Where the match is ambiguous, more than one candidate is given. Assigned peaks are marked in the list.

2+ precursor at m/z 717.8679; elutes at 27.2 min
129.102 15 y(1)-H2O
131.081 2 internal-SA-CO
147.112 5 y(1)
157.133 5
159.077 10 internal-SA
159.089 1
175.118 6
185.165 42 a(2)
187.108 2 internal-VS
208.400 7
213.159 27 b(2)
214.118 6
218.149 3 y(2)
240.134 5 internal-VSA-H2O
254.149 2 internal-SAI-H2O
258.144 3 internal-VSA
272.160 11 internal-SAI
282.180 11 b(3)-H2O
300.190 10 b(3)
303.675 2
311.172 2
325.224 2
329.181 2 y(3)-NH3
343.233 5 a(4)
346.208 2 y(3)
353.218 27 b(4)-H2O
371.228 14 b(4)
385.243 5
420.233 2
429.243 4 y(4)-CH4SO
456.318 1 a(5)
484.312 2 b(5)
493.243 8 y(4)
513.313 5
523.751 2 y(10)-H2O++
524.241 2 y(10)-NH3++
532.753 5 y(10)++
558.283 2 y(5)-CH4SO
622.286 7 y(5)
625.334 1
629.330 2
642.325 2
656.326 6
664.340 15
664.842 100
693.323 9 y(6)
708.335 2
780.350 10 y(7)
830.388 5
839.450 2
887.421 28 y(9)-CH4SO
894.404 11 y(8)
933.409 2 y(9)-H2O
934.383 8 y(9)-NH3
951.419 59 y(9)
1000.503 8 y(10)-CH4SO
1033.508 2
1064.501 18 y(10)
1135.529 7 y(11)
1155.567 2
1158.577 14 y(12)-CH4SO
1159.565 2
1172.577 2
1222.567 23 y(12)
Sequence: LVSAIGNSAEM(ox)QAK
Chance of being right: 99%
Intensity explained: 70% | Backbone bonds with an ion: 12 of 13 | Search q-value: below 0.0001 | Observed mass: 1433.721 Da

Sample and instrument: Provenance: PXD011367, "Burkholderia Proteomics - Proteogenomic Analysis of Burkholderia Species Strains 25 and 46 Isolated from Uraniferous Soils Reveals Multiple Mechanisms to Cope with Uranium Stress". The biological source of the sample is Burkholderia sp. H5.7(2011). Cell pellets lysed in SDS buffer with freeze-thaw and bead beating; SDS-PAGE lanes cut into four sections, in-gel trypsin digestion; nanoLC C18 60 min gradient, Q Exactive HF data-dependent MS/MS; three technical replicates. Recorded for this sample: strain: SRS-46; genome: SAMN08567954; material: cells; treatment: uranyl nitrate; dose: 1000 µM uranium; time: 1 day; medium: 4 M medium with 0.04% yeast extract. The peptides result from digestion with trypsin.